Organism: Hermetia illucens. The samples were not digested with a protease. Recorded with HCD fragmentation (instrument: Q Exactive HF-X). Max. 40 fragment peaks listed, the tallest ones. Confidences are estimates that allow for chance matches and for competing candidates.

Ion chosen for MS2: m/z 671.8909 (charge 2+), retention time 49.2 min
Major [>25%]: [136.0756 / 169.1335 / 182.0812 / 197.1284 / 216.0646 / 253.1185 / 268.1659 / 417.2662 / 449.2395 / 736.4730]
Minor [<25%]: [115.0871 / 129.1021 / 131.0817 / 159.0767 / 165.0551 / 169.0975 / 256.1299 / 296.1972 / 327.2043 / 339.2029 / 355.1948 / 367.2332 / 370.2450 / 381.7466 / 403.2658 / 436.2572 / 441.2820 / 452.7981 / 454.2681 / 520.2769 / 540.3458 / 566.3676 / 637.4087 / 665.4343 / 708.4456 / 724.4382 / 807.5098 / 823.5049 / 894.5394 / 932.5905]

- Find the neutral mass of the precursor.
  1341.767 Da, found by subtracting 1.00728 from the m/z and multiplying the difference by 2.

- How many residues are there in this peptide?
  14 residues.

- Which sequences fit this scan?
  SAPVVAKAVAPVAY
Confidence: near certain, 99%

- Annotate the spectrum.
  182.0812  y1
253.1185  y2
449.2395  y4
520.2769  y5
159.0767  b2
256.1299  b3
355.1948  b4
454.2681  b5
327.2043  b7(2+)
724.4382  b8
823.5049  b9
894.5394  b10
436.2572  b5-H2O
131.0817  a2
268.1659  APV internal
296.1972  PVV internal
339.2029  AVAP internal
367.2332  APVV internal
370.2450  VAKA internal
566.3676  PVVAKA internal
136.0756  imm(Y)

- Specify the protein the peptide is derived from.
  Cuticle protein (HERILL_LOCUS7065, A0A7R8YT47), residues 169 to 182 (shared; other genes: 1).

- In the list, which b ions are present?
  b2, b3, b4, b5, b7, b8, b9 and b10.